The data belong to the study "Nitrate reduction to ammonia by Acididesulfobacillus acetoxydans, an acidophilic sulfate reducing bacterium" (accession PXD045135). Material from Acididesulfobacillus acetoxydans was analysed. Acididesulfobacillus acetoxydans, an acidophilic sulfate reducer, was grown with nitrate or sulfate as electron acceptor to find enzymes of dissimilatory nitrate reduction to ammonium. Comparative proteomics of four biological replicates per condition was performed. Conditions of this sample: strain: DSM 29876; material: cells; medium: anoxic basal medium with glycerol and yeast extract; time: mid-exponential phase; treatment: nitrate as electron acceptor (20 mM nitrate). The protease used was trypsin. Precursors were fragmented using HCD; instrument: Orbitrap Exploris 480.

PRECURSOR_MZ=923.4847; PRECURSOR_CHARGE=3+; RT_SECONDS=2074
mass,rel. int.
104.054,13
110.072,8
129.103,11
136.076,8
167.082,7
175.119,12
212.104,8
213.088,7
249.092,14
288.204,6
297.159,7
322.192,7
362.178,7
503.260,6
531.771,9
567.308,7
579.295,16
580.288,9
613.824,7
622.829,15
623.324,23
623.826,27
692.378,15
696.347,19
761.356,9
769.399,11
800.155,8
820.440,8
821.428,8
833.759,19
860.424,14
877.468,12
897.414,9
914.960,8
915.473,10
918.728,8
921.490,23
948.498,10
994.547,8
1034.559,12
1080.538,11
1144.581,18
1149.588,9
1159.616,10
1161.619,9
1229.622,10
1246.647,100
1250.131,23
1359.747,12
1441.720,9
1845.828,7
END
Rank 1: QPHQSSIVAGGVTM(ox)LPDITQIEQFR (probable)
Molecular formula: C120H194N34O39S
Precursor mass error: +13.0 ppm
Bond coverage: 15 of 24
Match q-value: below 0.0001
Protein: Ferredoxin hydrogenase (DEACI_0833, A0A8S0WWC6)
Observed mass: 2767.432 Da
Residues whose order the peaks leave open: Q1-V8, T13-M14, E22-Q23
Fragment matches: 175.119 y1, 322.192 y2, 579.295 y4, 692.378 y5, 820.440 y6, 921.490 y7, 1034.559 y8, 1149.588 y9, 1246.647 y10, 623.826 y10^2, 1359.747 y11, 877.468 b8, 948.498 b9, 503.260 b10^2, 531.771 b11^2, 1161.619 b12, 1229.622 y10-17, 761.356 b7-17, 860.424 b8-17, 1144.581 b12-17, 622.829 b13-18^2, 623.324 b13-17^2, 696.347 b14-18^2, 915.473 b18-18^2, 213.088 internal PD, 249.092 internal TM(ox), 362.178 internal TM(ox)L, 104.054 M immonium, 110.072 H immonium